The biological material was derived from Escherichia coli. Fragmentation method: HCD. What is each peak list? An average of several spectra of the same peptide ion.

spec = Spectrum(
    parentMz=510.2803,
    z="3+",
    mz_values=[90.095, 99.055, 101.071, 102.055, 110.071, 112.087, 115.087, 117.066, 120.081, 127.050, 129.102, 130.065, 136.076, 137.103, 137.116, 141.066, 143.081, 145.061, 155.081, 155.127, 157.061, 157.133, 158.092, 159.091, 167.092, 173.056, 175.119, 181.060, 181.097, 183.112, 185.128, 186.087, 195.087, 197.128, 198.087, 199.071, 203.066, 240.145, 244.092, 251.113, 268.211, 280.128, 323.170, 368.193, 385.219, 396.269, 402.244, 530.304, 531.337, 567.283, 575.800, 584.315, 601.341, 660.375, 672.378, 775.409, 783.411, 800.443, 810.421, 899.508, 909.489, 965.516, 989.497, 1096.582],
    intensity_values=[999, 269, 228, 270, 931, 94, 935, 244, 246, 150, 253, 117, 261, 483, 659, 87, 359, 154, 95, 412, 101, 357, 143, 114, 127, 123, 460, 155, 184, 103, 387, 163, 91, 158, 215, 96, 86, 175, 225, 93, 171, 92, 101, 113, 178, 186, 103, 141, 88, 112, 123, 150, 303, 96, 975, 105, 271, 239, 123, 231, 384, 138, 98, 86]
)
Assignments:
672.378 → y6
175.119 → y1
185.128 → b2
157.133 → a2
601.341 → y5
783.411 → y7-NH3
800.443 → y7
899.508 → y8
101.071 → imm Q
385.219 → y3-NH3
584.315 → y5-NH3
158.092 → y1-NH3
530.304 → y4
402.244 → y3
112.087 → imm R-NH3
1096.582 → y10-CH4SO
Proposed sequence: AA[Trimethyl]LANM[Oxidation]VQAAQNLR
Reliability: 0.99
Close rivals: -
Formula: C64H113N21O20S; Theoretical neutral mass: 1527.8191 Da; Matched intensity: 28%; Taxon: Escherichia coli